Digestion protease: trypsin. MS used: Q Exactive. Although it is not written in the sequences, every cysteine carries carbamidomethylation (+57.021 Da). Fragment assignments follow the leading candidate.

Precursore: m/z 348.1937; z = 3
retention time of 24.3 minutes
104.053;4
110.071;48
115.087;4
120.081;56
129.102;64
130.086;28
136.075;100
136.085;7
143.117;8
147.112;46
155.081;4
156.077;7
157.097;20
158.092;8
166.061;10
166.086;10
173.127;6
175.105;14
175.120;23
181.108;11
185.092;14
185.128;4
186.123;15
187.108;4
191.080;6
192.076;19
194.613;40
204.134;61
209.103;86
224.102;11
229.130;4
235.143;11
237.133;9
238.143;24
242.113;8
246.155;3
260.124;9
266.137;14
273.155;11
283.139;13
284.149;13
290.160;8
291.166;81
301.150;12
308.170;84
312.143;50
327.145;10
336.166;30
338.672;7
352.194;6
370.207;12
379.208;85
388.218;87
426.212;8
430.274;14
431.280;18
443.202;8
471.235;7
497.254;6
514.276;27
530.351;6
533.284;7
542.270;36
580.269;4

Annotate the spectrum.
m/z 147.112: y1
m/z 204.134: y2
m/z 291.166: y3
m/z 388.218: y4
m/z 194.613: y4²⁺
m/z 209.103: b2
m/z 308.170: b3
m/z 379.208: b4
m/z 542.270: b5
m/z 129.102: y1-H2O
m/z 130.086: y1-NH3
m/z 186.123: y2-H2O
m/z 187.108: y2-NH3
m/z 273.155: y3-H2O
m/z 370.207: y4-H2O
m/z 290.160: b3-H2O
m/z 181.108: a2
m/z 514.276: a5
m/z 157.097: internal PS-CO
m/z 185.092: internal PS
m/z 224.102: internal PSG-H2O
m/z 237.133: internal HV
m/z 242.113: internal PSG
m/z 471.235: internal HVAY
m/z 110.071: imm. H
m/z 136.075: imm. Y

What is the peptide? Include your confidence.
{"AHVAYIPSGK": "firm, 99%"}

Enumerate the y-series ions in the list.
y1, y2, y3 and y4.

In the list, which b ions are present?
b2, b3, b4 and b5.

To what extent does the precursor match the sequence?
The theoretical m/z is 348.1942, which gives an error of -1.4 ppm.

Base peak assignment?
m/z 136.075 is imm. Y: the immonium ion of tyrosine.